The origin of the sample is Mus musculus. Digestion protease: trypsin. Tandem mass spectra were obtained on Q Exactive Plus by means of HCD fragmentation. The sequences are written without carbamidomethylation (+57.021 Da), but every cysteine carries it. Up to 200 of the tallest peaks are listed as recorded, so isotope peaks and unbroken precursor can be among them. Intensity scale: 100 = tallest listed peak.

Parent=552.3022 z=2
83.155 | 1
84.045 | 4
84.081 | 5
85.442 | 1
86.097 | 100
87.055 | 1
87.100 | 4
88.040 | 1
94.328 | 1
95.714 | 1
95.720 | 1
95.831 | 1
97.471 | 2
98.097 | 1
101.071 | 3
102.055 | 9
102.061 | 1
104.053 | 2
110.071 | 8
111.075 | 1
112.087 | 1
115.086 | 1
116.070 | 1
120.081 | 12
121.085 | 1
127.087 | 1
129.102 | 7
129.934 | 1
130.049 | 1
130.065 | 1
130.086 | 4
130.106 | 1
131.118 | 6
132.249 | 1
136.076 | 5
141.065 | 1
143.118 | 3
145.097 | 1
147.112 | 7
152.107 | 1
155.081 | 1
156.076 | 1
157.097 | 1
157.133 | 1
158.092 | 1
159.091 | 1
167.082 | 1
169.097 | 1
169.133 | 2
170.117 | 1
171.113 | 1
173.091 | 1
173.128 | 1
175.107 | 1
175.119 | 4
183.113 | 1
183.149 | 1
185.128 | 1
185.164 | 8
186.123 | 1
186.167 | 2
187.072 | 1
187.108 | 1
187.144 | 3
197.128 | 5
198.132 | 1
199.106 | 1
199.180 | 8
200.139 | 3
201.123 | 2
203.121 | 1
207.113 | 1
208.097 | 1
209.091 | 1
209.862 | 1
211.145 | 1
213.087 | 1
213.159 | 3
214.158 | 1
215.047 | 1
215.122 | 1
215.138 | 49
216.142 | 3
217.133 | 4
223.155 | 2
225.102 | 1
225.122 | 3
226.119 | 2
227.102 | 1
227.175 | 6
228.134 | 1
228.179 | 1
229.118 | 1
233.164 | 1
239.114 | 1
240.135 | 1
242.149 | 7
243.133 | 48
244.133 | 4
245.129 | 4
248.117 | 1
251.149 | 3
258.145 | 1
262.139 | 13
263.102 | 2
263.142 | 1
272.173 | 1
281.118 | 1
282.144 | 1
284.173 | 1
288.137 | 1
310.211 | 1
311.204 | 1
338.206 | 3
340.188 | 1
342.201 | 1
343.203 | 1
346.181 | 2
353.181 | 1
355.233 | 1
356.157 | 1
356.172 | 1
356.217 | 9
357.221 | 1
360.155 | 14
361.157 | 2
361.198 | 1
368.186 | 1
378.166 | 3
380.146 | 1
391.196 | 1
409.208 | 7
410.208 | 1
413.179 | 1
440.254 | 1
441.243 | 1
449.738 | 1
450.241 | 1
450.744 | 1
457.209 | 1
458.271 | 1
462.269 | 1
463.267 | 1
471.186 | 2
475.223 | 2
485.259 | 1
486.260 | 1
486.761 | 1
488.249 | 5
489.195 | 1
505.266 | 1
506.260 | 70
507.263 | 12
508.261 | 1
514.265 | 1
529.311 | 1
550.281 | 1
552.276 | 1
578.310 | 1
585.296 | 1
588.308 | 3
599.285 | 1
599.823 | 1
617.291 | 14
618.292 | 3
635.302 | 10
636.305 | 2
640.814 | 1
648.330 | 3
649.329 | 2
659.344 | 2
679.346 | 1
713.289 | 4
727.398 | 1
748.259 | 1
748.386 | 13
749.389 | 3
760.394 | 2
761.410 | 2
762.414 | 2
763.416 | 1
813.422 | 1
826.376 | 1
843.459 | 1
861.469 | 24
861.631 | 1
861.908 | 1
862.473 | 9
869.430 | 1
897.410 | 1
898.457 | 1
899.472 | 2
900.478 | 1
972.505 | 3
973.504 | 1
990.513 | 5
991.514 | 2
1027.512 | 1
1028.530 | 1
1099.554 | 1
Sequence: LQ(deam)LLEPFDK
Match probability: 99%
Modifications: deamidation on Q2
Molecular formula: C52H82N10O16
Monoisotopic mass: 1102.5910 Da
Error: -1.1 ppm
Matched intensity: 74%
Cleavages seen: 8 of 8
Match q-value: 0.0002
From protein: Aconitate hydratase, mitochondrial (Aco2, Q99KI0)
Measured neutral mass: 1102.590 Da
Assigned peaks: 84.05 imm. E-H2O, 84.08 imm. K-NH3, 86.10 imm. L/I, 87.10 imm. L/I iso1, 88.04 imm. D, 102.06 imm. E, 120.08 imm. F, 121.09 imm. F iso1, 129.10 y1-H2O, 130.09 y1-NH3, 147.11 y1, 199.11 int EP-CO, 199.18 int LL-CO, 209.09 int EP-H2O, 215.14 a2, 216.14 a2 iso1, 217.13 int PF-CO, 225.12 b2-H2O, 227.10 int EP, 227.18 int LL, 228.18 int LL iso1, 243.13 b2, 245.13 int PF, 262.14 y2, 263.10 int FD, 263.14 y2 iso1, 338.21 b3-H2O, 340.19 int LEP, 356.22 b3, 357.22 b3 iso1, 360.16 int PFD, 361.16 int PFD iso1, 391.20 y3-H2O, 409.21 y3, 410.21 y3 iso1, 485.26 int Q(deam)LLE, 488.25 y4-H2O, 489.20 int EPFD, 506.26 y4, 507.26 y4 iso1, 617.29 y5-H2O, 618.29 y5-H2O iso1, 635.30 y5, 636.31 y5 iso1, 748.39 y6, 749.39 y6 iso1, 843.46 y7-H2O, 861.47 y7, 862.47 y7 iso1, 972.51 y8-H2O, 973.50 y8-H2O iso1, 990.51 y8, 991.51 y8 iso1